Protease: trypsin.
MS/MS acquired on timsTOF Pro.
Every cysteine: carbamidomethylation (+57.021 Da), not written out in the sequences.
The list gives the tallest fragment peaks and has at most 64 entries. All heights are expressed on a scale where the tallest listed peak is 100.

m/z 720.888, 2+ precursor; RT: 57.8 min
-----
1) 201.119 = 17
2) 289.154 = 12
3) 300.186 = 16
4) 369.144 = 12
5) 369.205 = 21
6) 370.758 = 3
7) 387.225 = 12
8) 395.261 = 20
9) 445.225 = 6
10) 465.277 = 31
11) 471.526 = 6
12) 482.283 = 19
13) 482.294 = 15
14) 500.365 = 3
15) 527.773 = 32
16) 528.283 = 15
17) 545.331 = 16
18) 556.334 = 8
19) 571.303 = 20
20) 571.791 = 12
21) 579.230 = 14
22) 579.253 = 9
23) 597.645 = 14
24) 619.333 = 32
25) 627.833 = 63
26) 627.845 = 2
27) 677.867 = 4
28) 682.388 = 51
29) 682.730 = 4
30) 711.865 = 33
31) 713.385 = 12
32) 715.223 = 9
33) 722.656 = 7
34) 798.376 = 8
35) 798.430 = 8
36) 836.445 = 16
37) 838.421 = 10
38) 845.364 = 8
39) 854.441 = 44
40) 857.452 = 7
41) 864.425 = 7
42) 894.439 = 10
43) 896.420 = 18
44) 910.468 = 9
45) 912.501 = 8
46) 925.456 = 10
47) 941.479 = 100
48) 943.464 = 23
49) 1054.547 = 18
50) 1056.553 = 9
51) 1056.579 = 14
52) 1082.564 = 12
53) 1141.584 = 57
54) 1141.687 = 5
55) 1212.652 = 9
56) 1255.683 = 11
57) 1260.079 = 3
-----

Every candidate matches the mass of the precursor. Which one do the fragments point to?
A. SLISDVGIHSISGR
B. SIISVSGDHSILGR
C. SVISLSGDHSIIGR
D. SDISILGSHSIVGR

Candidate C. Matching b and y ions: 0 for A, 4 for B, 10 for C and 1 for D.

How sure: very high
Peak labels: [(300.186, "b3"), (369.205, "b4-18"), (387.225, "b4"), (482.294, "b5-18"), (527.773, "y10^2+"), (545.331, "y5"), (571.303, "y11^2+"), (619.333, "y12-17^2+"), (627.845, "y12^2+"), (682.388, "y6"), (836.445, "y8-18"), (854.441, "y8"), (941.479, "y9"), (1054.547, "y10"), (1141.584, "y11")]